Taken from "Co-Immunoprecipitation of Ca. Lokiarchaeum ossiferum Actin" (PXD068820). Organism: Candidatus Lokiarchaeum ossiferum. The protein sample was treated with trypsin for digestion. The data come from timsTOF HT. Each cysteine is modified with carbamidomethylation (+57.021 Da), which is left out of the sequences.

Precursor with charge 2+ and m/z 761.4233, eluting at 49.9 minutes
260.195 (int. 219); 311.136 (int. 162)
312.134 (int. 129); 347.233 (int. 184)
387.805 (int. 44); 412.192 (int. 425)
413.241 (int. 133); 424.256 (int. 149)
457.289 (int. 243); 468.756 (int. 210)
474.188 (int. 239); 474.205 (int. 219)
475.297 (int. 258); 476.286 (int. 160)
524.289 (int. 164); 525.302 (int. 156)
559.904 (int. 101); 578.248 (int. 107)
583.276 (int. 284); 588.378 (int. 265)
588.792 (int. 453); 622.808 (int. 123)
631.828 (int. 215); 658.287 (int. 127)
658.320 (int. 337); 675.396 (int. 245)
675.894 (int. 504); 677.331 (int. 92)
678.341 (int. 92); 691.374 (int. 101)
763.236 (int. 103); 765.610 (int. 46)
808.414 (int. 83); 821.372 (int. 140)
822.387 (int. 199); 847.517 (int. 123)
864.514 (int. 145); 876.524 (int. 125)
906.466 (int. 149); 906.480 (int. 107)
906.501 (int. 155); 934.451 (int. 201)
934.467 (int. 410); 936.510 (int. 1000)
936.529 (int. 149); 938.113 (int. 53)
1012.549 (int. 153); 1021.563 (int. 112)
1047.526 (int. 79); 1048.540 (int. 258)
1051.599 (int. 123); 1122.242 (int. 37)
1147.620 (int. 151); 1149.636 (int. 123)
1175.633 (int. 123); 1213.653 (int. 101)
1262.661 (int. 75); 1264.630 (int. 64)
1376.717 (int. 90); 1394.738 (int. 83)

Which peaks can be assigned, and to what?
mz,ion
934.467,b8
658.320,b6
588.378,y5
475.297,y4
675.396,y11(2+)
457.289,y4-18
260.195,y2
631.828,b11(2+)
347.233,y3
524.289,b9(2+)
1147.620,a10
424.256,y7-17(2+)
864.514,y7
821.372,b7
312.134,b3-17
622.808,b11-18(2+)
1175.633,b10
1262.661,b11

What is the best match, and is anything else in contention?
GDRLSEYIIQSLK - 0.99